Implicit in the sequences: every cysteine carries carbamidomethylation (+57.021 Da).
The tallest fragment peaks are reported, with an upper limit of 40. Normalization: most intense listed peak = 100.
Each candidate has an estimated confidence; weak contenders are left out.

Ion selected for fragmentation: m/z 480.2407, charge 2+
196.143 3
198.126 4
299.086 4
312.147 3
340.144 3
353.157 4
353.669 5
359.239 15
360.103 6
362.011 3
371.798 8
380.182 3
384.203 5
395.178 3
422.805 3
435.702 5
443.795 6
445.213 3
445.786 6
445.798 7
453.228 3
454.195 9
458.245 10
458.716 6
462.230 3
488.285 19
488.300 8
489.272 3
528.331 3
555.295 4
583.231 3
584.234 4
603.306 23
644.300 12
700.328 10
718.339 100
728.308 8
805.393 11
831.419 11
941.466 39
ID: QIDDELAR
Est. probability: 90%
PTMs: none; Mass error: -5.3 ppm; Explained intensity: 51%; Backbone bonds with an ion: 5 of 7; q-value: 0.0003; Organism: Brucella abortus; Precursor neutral mass: 958.467 Da
Peak assignments: 359.24 (y3), 488.29 (y4), 603.31 (y5), 718.34 (y6), 831.42 (y7), 700.33 (y6-H2O), 340.14 (b3-NH3), 454.20 (b4-H2O), 583.23 (b5-H2O), 360.10 (int. DDE)

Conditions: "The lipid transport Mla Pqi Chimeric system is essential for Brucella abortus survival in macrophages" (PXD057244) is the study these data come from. This one is from Brucella abortus. Recorded for this sample: material: cell lysate; extract: Strep-tag affinity pull-down of MpcA (MagStrep XT beads). Digestion protease: trypsin. Note that the instrument was timsTOF Pro.